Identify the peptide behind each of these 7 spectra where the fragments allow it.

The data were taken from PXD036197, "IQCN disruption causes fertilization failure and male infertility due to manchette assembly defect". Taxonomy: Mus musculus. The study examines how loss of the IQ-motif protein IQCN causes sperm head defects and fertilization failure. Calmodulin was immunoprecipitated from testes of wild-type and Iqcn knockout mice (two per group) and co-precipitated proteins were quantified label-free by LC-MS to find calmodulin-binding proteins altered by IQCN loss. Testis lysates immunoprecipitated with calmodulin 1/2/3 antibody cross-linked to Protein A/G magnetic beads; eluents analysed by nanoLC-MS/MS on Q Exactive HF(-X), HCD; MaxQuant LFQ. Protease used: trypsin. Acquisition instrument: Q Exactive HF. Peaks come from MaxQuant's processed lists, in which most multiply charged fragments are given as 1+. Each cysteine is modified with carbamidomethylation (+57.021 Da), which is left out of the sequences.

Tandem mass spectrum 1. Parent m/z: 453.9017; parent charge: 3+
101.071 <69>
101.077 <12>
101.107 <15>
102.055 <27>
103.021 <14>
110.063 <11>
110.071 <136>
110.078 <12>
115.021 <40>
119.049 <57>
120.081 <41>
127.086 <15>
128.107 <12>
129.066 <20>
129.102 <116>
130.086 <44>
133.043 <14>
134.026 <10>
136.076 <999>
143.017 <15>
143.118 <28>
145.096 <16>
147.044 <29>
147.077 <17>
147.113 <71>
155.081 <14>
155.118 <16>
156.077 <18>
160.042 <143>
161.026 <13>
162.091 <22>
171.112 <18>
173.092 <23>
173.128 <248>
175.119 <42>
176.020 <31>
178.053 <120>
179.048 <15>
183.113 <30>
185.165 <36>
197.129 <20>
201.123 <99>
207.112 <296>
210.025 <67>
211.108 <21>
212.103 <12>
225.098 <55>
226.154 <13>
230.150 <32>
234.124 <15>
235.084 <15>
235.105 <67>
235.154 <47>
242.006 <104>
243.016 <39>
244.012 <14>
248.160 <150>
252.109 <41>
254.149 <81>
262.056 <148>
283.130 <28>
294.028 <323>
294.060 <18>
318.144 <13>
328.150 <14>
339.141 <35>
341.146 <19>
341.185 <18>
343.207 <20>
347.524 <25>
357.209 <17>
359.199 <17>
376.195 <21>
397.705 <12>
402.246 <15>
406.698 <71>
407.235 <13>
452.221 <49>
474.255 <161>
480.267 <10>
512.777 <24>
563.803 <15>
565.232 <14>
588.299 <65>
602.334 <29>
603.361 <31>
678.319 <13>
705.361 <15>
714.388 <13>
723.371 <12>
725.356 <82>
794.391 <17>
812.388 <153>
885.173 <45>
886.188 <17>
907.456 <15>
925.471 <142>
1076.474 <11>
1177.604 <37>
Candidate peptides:
  YATVISHNPETK (confidence 0.99)
Formula: C60H94N16O20 | Calculated mass: 1358.6830 Da | Observed mass: 1358.683 Da
Peak annotations: Imm-Y = 136.076; a_2 = 207.112; internal TV-CO = 173.128; y_4 = 474.255; y_7 = 812.388; y_2 = 248.160; y_8 = 925.471; Imm-H = 110.071; y_1-H2O = 129.102; internal TV = 201.123; y_6 = 725.356; y_7++ = 406.698; y_1 = 147.113; b_2 = 235.105; y_5 = 588.299; internal SH = 225.098; internal ISHN = 452.221; y_1-NH3 = 130.086; internal HN = 252.109; internal SHN = 339.141; y_2-H2O = 230.150; internal TV-H2O = 183.113; Imm-E = 102.055; y_9++ = 512.777; internal AT = 173.092; internal NPE = 341.146; internal AT-CO = 145.096; Imm-K = 101.107; y_8-H2O = 907.456; internal AT-H2O = 155.081; internal PET = 328.150; b_3-H2O = 318.144; internal NP = 212.103

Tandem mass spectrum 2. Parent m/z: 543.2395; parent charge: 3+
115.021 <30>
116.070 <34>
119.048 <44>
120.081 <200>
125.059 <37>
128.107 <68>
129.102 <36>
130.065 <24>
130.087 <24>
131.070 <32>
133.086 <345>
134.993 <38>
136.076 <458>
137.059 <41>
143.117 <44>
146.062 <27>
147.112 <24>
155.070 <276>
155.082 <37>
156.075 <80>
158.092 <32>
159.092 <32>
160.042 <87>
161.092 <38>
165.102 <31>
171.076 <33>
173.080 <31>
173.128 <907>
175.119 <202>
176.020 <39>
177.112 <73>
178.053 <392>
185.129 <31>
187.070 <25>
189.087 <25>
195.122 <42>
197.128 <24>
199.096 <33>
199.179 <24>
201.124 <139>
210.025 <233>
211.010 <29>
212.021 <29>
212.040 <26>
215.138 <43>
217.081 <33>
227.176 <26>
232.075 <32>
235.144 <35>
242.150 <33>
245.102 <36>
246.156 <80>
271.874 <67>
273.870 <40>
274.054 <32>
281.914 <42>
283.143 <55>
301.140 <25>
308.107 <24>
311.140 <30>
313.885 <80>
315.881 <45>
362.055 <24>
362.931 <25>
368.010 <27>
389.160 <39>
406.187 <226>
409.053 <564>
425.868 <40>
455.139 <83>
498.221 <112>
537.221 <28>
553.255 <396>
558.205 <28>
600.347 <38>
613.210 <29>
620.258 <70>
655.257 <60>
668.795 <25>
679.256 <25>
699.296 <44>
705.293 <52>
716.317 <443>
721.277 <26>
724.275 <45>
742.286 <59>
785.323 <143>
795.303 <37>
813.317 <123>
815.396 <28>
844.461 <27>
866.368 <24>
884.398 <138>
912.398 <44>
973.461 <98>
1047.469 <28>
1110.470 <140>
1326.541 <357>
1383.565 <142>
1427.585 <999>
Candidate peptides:
  SLTSEDSAVYFCAR and a sodium ion in place of a proton (+21.982 Da), position not fixed by the fragments (confidence 0.90)
Observed mass: 1626.697 Da
Peak annotations: y_12 = 1427.585; a_2 = 173.128; Imm-Y = 136.076; y_5 = 716.317; y_4 = 553.255; y_11 = 1326.541; y_3 = 406.187; y_1 = 175.119; Imm-F = 120.081; y_9 = 1110.470; b_2 = 201.124; a_9 = 884.398; b_8 = 813.317; y_8 = 973.461; internal TSED[Cation:Na] = 455.139; y_2 = 246.156; y_10++ = 620.258; b_6 = 655.257; b_7 = 742.286; internal YF-CO = 283.143; y_12-H2O++ = 705.293; b_7-H2O = 724.275; b_9 = 912.398; y_5-NH3 = 699.296; internal LT = 215.138; y_3-NH3 = 389.160; internal TS-CO = 161.092; b_8-H2O = 795.303; internal SE = 217.081; internal TS-H2O = 171.076; y_1-NH3 = 158.092; internal CA = 232.075; internal YF = 311.140; y_6 = 815.396; internal TS = 189.087; internal FC = 308.107; internal LT-H2O = 197.128

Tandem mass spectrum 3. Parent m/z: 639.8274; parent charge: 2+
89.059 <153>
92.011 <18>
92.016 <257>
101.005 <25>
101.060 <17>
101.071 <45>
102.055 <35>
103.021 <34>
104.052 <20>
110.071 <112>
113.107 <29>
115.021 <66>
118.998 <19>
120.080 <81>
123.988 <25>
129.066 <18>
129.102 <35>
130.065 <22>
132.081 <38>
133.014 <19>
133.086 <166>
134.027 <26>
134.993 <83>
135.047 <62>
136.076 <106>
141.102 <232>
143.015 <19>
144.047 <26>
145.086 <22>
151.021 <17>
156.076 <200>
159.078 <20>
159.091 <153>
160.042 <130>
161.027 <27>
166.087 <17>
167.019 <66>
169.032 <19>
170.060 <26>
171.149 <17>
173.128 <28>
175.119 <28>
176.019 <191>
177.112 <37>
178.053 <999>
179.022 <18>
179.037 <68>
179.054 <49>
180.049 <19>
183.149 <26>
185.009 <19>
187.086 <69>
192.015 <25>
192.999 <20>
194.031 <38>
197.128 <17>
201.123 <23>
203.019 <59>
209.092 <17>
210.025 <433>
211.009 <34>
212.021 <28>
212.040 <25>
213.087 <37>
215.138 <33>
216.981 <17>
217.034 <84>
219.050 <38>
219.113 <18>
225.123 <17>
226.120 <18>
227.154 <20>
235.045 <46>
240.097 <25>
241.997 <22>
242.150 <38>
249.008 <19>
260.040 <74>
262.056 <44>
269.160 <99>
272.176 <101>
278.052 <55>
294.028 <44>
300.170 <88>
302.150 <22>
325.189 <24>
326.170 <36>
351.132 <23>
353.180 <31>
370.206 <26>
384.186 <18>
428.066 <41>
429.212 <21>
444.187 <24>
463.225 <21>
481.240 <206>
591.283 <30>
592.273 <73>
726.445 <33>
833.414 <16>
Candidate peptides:
  IWEQIQPDLH (confidence 0.99)
Formula: C59H87N15O17 | Calculated mass: 1277.6404 Da | Observed mass: 1277.640 Da
Peak annotations: y_4 = 481.240; y_1 = 156.076; Imm-W = 159.091; Imm-H = 110.071; a_2 = 272.176; y_2 = 269.160; b_2 = 300.170; y_5-NH3 = 592.273; Imm-Q = 101.071; Imm-E = 102.055; y_6-NH3++ = 353.180; y_5-H2O = 591.283; b_3 = 429.212; y_4-H2O = 463.225; y_3 = 384.186; y_7-NH3 = 833.414

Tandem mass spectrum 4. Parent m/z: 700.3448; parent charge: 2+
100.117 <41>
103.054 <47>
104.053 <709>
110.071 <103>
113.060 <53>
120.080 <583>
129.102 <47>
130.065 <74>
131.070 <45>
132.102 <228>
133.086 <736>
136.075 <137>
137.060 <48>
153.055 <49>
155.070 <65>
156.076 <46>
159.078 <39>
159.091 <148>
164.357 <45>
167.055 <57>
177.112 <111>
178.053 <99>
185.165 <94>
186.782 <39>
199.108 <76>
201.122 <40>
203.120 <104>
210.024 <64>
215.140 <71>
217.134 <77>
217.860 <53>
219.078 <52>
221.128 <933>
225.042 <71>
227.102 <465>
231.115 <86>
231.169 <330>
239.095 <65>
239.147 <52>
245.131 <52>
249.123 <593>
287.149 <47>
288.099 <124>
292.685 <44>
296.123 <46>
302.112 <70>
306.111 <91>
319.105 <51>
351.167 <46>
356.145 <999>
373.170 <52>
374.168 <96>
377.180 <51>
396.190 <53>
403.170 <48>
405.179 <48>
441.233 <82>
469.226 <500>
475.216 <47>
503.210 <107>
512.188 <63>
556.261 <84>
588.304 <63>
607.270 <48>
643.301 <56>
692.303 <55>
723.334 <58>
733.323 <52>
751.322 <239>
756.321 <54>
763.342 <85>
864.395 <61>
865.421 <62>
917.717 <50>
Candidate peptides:
  TFFPEEISSMVL (confidence 0.65)
Observed mass: 1398.675 Da
Peak annotations: internal PEE = 356.145; a_2 = 221.128; Imm-M = 104.053; b_2 = 249.123; Imm-F = 120.080; internal PEEI = 469.226; y_2 = 231.169; b_6 = 751.322; y_1 = 132.102; internal SSM-H2O = 288.099; internal FPEE = 503.210; internal FPE = 374.168; internal SSM = 306.111; b_2-H2O = 231.115; internal PEEIS = 556.261; a_6 = 723.334; b_3 = 396.190; b_6-H2O = 733.323; internal SSMV = 405.179

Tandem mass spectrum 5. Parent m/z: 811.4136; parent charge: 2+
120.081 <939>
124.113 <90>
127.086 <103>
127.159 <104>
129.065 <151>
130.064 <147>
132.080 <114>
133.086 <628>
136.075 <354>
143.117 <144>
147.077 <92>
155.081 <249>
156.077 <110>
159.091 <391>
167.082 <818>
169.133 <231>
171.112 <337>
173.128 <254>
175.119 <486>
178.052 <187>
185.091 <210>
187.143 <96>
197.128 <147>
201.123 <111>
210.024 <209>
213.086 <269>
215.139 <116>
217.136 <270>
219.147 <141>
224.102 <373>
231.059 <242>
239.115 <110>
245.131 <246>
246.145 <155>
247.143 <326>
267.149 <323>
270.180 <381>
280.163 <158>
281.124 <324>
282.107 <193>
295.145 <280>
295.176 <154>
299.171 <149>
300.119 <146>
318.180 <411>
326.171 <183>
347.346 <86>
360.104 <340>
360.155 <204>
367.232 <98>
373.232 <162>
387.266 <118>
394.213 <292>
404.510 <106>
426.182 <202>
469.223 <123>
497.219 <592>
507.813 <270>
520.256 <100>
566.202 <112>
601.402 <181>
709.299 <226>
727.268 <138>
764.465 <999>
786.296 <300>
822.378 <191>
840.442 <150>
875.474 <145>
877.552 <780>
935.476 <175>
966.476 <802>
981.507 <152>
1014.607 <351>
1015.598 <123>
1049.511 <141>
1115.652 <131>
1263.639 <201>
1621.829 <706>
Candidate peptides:
  DDEFTHLYTLIVR (confidence 0.99)
Formula: C74H112N18O23 | Calculated mass: 1620.8148 Da | Observed mass: 1620.813 Da
Peak annotations: y_6 = 764.465; Imm-F = 120.081; y_7 = 877.552; prec = 1621.829; y_1 = 175.119; Imm-Y = 136.075; y_8 = 1014.607; b_3 = 360.104; y_8++ = 507.813; b_2 = 231.059; y_5 = 601.402; b_6-H2O = 727.268; y_9 = 1115.652; y_3 = 387.266

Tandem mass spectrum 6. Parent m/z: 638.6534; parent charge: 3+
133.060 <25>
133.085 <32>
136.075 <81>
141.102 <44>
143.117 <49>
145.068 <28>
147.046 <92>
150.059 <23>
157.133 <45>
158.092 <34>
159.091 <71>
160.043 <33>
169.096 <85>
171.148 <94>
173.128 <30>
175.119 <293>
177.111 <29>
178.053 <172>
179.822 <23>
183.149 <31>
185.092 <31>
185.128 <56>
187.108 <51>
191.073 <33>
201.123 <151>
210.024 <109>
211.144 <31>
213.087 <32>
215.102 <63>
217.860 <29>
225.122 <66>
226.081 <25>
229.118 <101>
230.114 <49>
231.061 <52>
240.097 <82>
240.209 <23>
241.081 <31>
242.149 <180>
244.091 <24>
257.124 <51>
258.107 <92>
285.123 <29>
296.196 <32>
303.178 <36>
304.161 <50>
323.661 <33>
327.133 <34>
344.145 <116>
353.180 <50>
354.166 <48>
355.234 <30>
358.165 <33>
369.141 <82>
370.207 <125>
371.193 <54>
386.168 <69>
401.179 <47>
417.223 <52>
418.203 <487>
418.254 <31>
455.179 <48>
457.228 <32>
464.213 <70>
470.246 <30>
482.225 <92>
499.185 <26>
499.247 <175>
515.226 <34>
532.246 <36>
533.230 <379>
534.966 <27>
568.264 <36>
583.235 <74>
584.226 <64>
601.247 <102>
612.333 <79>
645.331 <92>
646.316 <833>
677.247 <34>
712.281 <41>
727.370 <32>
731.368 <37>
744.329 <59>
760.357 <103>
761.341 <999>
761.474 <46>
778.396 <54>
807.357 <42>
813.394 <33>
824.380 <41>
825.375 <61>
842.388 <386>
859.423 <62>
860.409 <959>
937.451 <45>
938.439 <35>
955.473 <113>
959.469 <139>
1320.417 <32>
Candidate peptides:
  LQQELDDLVVDLDNQ[Deamidated]R (confidence 0.90)
  LQQELDDLVVDLDN[Deamidated]QR (confidence 0.05)
Too few site-determining ions to place the modification firmly.
Formula: C80H132N22O32 | Calculated mass: 1912.9378 Da | Observed mass: 1912.938 Da
Peak annotations (top candidate): y_6 = 761.341; y_7 = 860.409; y_5 = 646.316; y_3 = 418.203; b_7 = 842.388; y_4 = 533.230; y_1 = 175.119; b_2 = 242.149; b_4 = 499.247; internal LD-CO = 201.123; y_8 = 959.469; b_3 = 370.207; internal LDD = 344.145; b_8 = 955.473; internal LD = 229.118; internal QE = 258.107; b_4-NH3 = 482.225; internal QE-H2O = 240.097; b_5 = 612.333; internal QQE = 386.168; b_2-NH3 = 225.122; internal VD = 215.102; internal QEL = 371.193; internal DD = 231.061; internal VD-CO = 187.108; internal QQ = 257.124; y_2 = 304.161; b_3-NH3 = 353.180; internal QE-CO = 230.114; y_3-NH3 = 401.179; b_7-H2O = 824.380; b_8-NH3 = 938.439; y_1-NH3 = 158.092; y_5++ = 323.661; internal LDDL = 457.228; internal NQ[Deamidated] = 244.091

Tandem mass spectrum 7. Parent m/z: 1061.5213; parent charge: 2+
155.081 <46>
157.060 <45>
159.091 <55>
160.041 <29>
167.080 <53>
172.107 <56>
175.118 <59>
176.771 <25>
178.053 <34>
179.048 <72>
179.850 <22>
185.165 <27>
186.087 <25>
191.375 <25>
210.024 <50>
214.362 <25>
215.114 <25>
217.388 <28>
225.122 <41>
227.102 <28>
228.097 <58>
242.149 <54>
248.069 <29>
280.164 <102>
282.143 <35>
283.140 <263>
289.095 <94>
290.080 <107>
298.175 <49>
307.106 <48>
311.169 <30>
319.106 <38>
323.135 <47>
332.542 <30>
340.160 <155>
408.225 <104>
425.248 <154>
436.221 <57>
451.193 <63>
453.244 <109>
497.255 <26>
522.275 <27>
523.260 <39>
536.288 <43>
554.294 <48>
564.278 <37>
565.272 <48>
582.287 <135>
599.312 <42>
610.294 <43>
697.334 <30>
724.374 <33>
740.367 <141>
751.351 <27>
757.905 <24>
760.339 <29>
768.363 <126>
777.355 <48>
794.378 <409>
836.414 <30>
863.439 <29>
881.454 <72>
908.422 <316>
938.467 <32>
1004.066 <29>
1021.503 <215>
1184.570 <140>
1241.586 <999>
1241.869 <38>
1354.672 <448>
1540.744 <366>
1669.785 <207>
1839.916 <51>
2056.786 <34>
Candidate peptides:
  PGQGLEWIGYINPYNDGTK (confidence 0.90)
Formula: C97H140N24O30 | Calculated mass: 2121.0167 Da | Observed mass: 2121.028 Da
Peak annotations: y_11 = 1241.586; y_12 = 1354.672; y_7 = 794.378; y_13 = 1540.744; y_8 = 908.422; b_3 = 283.140; y_9 = 1021.503; y_14 = 1669.785; b_4 = 340.160; a_5 = 425.248; y_10 = 1184.570; b_6 = 582.287; b_7 = 768.363; b_5 = 453.244; b_8 = 881.454; b_5-NH3 = 436.221; Imm-W = 159.091; y_16 = 1839.916; b_6-NH3 = 565.272; a_6 = 554.294; y_7-NH3 = 777.355; b_4-NH3 = 323.135; b_2 = 155.081; b_6-H2O = 564.278; b_9 = 938.467; b_8-H2O = 863.439; b_7-NH3 = 751.351; internal GQ = 186.087